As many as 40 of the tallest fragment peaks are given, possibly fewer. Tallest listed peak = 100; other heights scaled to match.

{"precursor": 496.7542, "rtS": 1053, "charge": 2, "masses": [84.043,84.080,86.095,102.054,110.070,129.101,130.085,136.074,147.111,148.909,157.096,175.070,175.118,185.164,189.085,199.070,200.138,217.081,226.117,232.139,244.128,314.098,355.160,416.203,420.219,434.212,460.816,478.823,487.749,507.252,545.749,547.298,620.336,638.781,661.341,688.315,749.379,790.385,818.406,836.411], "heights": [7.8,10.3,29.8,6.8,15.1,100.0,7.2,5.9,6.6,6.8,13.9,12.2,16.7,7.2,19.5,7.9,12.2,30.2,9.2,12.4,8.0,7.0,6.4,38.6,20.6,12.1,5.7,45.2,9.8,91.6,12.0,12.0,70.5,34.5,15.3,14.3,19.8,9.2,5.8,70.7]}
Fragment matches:
| m/z | ion |
|---|---|
| 175.118 | y1 +R |
| 420.219 | y4 +SAS |
| 507.252 | y5 +S |
| 620.336 | y6 +L |
| 749.379 | y7 +E |
| 836.411 | y8 +S |
| 157.096 | b2 +GV |
| 244.128 | b3 +S |
| 818.406 | y8-18 |
| 226.117 | b3-18 |
| 355.160 | b4-18 |
| 129.101 | a2 |
| 487.749 | precursor-18^2 |
| 175.070 | internal SS |
| 189.085 | internal SE-28 |
| 199.070 | internal SE-18 |
| 217.081 | internal SE |
| 84.043 | immonium E-18 |
| 86.095 | immonium L/I |
| 102.054 | immonium E |
Call: GVSELSSASR (very high, 99%)
PTMs: none; Formula: C39H69N13O17; Monoisotopic mass: 991.4934 Da; Precursor mass error: +0.4 ppm; Cleavages seen: 6 of 9; Protein: 15-cis-phytoene synthase (KIW84_055405, A0A9D4WVP3); Protein's organism: Pisum sativum; Precursor neutral mass: 991.494 Da

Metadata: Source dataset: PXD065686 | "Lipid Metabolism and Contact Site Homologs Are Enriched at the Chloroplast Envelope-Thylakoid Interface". Sample species: Lathyrus oleraceus. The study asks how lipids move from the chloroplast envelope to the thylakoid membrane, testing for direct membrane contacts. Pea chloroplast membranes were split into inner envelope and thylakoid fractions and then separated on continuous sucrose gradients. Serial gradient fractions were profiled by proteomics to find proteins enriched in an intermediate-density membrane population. Sample conditions: material: chloroplast membrane fraction; extract: sucrose gradient membrane fraction, in-gel tryptic digest. The protease used was trypsin. MS instrument: Orbitrap Eclipse.